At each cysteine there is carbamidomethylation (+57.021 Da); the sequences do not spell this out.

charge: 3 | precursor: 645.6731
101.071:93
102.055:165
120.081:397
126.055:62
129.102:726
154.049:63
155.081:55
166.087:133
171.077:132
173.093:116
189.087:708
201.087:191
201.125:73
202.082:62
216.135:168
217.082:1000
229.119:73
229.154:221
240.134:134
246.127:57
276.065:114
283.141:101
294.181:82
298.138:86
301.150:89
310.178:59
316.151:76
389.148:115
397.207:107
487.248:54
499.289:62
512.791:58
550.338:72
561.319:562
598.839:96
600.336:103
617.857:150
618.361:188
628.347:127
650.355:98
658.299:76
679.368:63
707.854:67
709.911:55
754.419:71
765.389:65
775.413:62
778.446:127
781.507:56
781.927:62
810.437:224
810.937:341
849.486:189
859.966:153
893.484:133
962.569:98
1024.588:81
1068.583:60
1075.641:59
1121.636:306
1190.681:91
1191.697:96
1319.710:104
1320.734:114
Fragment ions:
* 102.055 = Imm-E
* 189.087 = a2
* 202.082 = GGS internal
* 217.082 = b2
* 298.138 = b3-H2O
* 301.150 = VGGS internal
* 310.178 = y2
* 316.151 = b3
* 397.207 = y3
* 650.355 = y6
* 778.446 = y7
* 781.927 = y15++
* 810.437 = y16++
* 810.937 = y16++ 13C
* 849.486 = y8
* 859.966 = y17++
* 962.569 = y9
* 1075.641 = y10
* 1190.681 = y11
* 1319.710 = y12
Candidate: SEVGGSVEDLIAKGPVSKY (99%)
PTMs: none | Monoisotopic mass: 1933.9997 Da | Precursor error: -1.1 ppm | Residues the ladder does not order: S1-E2, G5-V7, G14-V16, K18-Y19

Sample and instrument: Derived from Homo sapiens. The spectra were recorded with HCD fragmentation.